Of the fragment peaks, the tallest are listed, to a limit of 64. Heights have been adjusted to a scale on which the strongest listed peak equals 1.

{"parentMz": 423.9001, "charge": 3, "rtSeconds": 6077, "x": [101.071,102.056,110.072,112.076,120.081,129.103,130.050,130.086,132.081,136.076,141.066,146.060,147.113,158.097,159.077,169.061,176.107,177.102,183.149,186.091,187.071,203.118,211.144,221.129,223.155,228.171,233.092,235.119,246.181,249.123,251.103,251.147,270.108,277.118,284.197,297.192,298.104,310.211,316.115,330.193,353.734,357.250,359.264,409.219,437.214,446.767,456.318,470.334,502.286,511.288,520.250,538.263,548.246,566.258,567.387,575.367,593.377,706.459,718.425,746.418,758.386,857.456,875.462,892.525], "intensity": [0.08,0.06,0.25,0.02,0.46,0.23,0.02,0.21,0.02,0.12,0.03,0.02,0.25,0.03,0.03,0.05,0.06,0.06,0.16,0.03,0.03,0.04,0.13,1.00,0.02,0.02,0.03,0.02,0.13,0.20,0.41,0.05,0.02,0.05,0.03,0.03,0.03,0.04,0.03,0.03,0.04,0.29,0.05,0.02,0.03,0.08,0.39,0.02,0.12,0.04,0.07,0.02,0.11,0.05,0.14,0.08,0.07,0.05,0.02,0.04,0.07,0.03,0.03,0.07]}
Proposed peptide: TFEGELHPLVK, 0.99
Modified residues: none; Monoisotopic mass: 1268.6765 Da; Error: +1.6 ppm; Bonds covered: 8 of 10; Order not shown by the fragments: T1-F2, G4-E5
Ions assigned: y1 147.113, y2 246.181, y3 359.264, y4 456.318, y5 593.377, y5²⁺ 297.192, y6 706.459, y6²⁺ 353.734, y8 892.525, y8²⁺ 446.767, y9²⁺ 511.288, b2 249.123, y1-H2O 129.103, y1-NH3 130.086, y2-H2O 228.171, y9-H2O²⁺ 502.286, a2 221.129, EG-CO internal 159.077, EG-H2O internal 169.061, PL-CO internal 183.149, EG internal 187.071, PL internal 211.144, HP internal 235.119, FE internal 277.118, EGE-H2O internal 298.104, PLV internal 310.211, EGE internal 316.115, GELH internal 437.214, imm(E) 102.056, imm(H) 110.072, imm(F) 120.081

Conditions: Sample details: organism: Helicobacter pylori. The peptides result from digestion with trypsin.